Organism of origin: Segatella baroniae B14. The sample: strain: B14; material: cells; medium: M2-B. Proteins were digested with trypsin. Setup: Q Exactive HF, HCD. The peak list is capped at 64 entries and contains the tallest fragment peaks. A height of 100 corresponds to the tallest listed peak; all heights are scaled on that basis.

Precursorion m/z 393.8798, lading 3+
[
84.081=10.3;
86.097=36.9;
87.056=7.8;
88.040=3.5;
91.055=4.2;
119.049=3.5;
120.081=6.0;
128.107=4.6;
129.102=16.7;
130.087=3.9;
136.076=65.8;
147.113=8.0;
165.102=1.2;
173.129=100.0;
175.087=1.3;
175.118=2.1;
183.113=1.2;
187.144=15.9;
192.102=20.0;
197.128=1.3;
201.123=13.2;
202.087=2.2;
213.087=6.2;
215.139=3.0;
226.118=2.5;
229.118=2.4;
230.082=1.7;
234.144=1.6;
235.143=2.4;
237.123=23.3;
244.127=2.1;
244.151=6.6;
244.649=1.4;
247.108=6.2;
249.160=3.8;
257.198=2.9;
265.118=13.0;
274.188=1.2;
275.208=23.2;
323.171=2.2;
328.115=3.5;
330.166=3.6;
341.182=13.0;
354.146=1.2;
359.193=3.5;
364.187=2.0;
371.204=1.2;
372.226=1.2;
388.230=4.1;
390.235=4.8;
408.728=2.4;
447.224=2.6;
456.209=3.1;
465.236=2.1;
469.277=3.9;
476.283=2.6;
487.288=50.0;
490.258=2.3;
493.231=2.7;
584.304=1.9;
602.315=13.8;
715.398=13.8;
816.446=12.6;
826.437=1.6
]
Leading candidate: SLYTIDPDKK
ID confidence: confident
Other candidates: n/a
Modified residues: none; Chemical formula: C53H86N12O18; Monoisotopic mass: 1178.6183 Da; Precursor error: -0.6 ppm; Bonds covered: 8 of 9; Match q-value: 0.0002; Organism: Segatella baroniae; Order taken from the database: S1-L2
Explained peaks:
* 84.08 = imm K-NH3
* 86.10 = imm L/I
* 88.04 = imm D
* 129.10 = y(1)-H2O
* 130.09 = y(1)-NH3
* 136.08 = imm Y
* 147.11 = y(1)
* 173.13 = a(2)
* 183.11 = b(2)-H2O
* 187.14 = internal TI-CO
* 197.13 = internal TI-H2O
* 201.12 = b(2)
* 213.09 = internal DP
* 215.14 = internal TI
* 229.12 = internal ID
* 235.14 = y(4)-H2O 2+
* 237.12 = internal YT-CO
* 247.11 = internal YT-H2O
* 257.20 = y(2)-H2O
* 265.12 = internal YT
* 275.21 = y(2)
* 328.12 = internal DPD
* 330.17 = internal TID
* 341.18 = internal PDK
* 364.19 = b(3)
* 372.23 = y(3)-H2O
* 390.24 = y(3)
* 408.73 = y(7) 2+
* 447.22 = b(4)-H2O
* 456.21 = internal DPDK
* 465.24 = b(4)
* 469.28 = y(4)-H2O
* 487.29 = y(4)
* 490.26 = y(8) 2+
* 493.23 = internal YTID
* 584.30 = y(5)-H2O
* 602.32 = y(5)
* 715.40 = y(6)
* 816.45 = y(7)